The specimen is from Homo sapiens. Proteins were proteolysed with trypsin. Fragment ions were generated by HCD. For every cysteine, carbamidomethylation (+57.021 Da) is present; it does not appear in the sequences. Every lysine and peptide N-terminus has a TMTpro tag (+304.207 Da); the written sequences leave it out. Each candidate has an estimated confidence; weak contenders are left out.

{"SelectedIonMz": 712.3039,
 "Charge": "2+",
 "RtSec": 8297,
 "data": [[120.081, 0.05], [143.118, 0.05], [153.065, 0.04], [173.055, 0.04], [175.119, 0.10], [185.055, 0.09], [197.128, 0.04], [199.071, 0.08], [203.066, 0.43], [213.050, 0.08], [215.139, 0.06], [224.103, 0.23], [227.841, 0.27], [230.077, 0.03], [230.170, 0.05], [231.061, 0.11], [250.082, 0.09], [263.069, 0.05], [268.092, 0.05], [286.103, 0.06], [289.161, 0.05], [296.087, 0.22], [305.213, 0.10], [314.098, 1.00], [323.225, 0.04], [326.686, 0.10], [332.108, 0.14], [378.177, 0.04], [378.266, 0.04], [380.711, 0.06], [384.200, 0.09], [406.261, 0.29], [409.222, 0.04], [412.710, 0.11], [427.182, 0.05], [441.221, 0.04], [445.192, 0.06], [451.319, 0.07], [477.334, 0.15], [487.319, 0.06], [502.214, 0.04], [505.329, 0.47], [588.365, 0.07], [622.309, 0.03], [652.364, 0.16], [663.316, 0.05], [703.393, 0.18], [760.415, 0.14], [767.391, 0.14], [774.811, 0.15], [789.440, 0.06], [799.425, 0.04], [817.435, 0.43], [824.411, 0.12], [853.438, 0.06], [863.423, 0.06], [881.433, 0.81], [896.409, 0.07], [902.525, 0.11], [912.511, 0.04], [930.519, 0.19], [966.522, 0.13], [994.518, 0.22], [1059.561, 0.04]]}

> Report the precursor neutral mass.
It is 1422.593 Da, since (m/z − 1.00728) × 2 gives that value.

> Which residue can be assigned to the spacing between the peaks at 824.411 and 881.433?
Observed difference: 57.022. Matching residue: glycine (G). Residue mass: 57.021.

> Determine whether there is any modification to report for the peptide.
Yes. The peptide carries the following: oxidation on M3 and phosphorylation on S9.

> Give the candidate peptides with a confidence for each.
TVM(+15.99)DGGLES(+79.97)D 0.99

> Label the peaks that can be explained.
y2-H3PO4 = 203.066; DGG internal = 230.077; whole tag = 305.213; y3-H3PO4 = 332.108; a1 = 378.266; b1 = 406.261; y4-H3PO4 = 445.192; a2 = 477.334; b2-H2O = 487.319; y5-H3PO4 = 502.214; b2 = 505.329; b3-CH4SO = 588.365; b3 = 652.364; precursor-H3PO4++ = 663.316; b4-CH4SO = 703.393; b5-CH4SO = 760.415; b4 = 767.391; b6-CH4SO = 817.435; b5 = 824.411; a6 = 853.438; b6-H2O = 863.423; b6 = 881.433; b7-CH4SO = 930.519; a7 = 966.522; b7 = 994.518; b8-CH4SO = 1059.561

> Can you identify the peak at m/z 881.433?
At m/z 881.433 the ion is b6, which denotes the first 6 residues (TVMDGG), charge 1+.

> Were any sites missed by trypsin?
Missed cleavages: none.

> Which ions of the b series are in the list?
b1, b2, b3, b4, b5, b6 and b7.

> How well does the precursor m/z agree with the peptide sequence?
The error is +1.6 ppm, given a calculated m/z of 712.3028.